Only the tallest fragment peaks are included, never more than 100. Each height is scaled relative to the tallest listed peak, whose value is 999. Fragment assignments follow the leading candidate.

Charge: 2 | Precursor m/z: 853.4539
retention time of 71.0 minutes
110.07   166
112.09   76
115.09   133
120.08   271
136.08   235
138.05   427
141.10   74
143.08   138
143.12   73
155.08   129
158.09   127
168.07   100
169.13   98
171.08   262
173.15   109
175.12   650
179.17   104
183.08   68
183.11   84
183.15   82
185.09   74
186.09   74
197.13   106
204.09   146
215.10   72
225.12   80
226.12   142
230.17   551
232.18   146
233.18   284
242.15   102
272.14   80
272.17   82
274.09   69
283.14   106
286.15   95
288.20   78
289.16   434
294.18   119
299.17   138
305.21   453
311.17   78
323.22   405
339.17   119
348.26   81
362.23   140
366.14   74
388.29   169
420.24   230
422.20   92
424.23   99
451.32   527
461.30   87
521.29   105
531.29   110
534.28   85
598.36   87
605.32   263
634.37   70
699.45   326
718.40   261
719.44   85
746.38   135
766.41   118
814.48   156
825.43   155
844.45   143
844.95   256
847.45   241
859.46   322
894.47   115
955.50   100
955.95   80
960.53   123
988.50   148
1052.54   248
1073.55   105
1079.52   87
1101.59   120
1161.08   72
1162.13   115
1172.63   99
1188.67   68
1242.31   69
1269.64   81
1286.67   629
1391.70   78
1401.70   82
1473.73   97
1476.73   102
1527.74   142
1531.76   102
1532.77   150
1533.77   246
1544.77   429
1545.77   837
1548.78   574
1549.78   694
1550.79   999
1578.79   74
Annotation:
- 175.12: y1 +R
- 289.16: y2 +N
- 531.29: y4 +LE
- 746.38: y6 +SQ
- 859.46: y7 +L
- 988.50: y8 +E
- 1101.59: y9 +L
- 1172.63: y10 +A
- 1286.67: y11 +N
- 420.24: b1 +[TMTpro]-D
- 534.28: b2 +N
- 605.32: b3 +A
- 718.40: b4 +L
- 847.45: b5 +E
- 960.53: b6 +L
- 158.09: y1-NH3
- 272.14: y2-NH3
- 1269.64: y11-NH3
- 844.45: p-H2O²⁺
- 844.95: p-NH3²⁺
- 299.17: internal-NAL
- 112.09: imm(R-NH3)
- 305.21: intact tag
Interpretation: [TMTpro]-DNALELSQLENR
How sure: very strong
Calculated mass: 1704.8967 Da
Precursor error: -2.0 ppm
Intensity explained: 28%
Bond coverage: 9 of 11
Taxon: Homo sapiens
Measured neutral mass: 1704.893 Da

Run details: organism=Homo sapiens. Protease for the digest: trypsin. Instrument = Orbitrap Exploris 480; fragmentation = HCD.